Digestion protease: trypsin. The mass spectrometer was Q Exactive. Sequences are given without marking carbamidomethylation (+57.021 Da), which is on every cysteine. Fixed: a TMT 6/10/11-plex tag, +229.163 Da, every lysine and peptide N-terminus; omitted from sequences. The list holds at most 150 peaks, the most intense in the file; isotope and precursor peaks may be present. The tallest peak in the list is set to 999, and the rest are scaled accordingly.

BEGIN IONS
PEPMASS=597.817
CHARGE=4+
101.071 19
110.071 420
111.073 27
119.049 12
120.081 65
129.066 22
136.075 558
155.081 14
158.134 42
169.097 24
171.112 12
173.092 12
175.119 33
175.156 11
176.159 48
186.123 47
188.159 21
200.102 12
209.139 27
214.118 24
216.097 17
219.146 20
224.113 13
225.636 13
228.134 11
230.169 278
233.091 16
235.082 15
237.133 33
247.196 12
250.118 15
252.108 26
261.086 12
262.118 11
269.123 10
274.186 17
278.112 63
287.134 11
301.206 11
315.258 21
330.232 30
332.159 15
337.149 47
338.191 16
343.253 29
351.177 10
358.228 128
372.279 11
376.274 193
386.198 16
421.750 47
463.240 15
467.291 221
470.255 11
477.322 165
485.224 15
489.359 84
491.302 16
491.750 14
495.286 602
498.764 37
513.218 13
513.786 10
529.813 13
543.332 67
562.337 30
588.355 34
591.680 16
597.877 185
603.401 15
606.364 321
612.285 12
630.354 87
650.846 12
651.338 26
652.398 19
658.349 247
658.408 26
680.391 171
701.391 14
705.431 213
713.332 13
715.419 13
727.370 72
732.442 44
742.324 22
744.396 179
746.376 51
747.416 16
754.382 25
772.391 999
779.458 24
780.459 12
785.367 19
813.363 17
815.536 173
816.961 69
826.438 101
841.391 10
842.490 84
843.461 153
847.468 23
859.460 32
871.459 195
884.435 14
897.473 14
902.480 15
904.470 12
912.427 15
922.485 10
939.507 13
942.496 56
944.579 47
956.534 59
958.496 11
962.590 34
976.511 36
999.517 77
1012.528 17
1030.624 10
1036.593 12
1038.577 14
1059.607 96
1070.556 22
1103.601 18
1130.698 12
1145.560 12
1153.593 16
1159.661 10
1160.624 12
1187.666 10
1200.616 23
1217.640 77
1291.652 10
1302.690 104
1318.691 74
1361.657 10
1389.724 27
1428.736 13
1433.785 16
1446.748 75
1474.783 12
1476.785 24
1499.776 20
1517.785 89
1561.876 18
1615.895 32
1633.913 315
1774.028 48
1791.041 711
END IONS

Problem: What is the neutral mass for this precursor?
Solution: Neutral mass: 2387.239 Da; formula: (m/z − 1.00728) × 4.

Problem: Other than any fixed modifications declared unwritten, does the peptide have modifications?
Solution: Modifications to report: none.

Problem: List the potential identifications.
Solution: {"QHYNVAGATGGFNHVETK": "99%"}

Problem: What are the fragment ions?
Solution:
101.071  Imm-Q
110.071  Imm-H
111.073  Imm-H 13C
120.081  Imm-F
129.066  int(AG)
136.075  Imm-Y
155.081  int(AT-H2O)
171.112  int(VA)
173.092  int(AT)
186.123  int(NV-CO)
200.102  int(AGA)
209.139  int(HV-CO)
214.118  int(NV)
216.097  int(TGG)
224.113  int(NH-CO)
228.134  int(VAG)
230.169  intact tag
237.133  int(HV)
250.118  int(YN-CO)
252.108  int(NH)
262.118  int(FN)
278.112  int(YN)
287.134  int(GATG)
330.232  a1
351.177  int(NHV)
358.228  b1
376.274  y1
421.750  y5++
463.240  b6-NH3++
467.291  a2
470.255  y6-NH3++
477.322  y2
491.750  b7-NH3++
495.286  b2
588.355  y3-H2O
606.364  y3
630.354  a3
650.846  y10-H2O++
651.338  y10-NH3++
658.349  b3
705.431  y4
744.396  a4
754.382  b4-H2O
772.391  b4
842.490  y5
843.461  a5
871.459  b5
939.507  y6-NH3
942.496  b6
956.534  y6
999.517  b7
1070.556  b8
1103.601  y7
1153.593  b9-H2O
1160.624  y8
1200.616  y9-NH3
1217.640  y9
1318.691  y10
1389.724  y11
1428.736  y12-H2O
1446.748  y12
1499.776  y13-H2O
1517.785  y13

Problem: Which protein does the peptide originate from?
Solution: Fibrinogen C-terminal domain-containing protein (NEMVEDRAFT_v1g248548, A7T1U4), residues 197 to 214.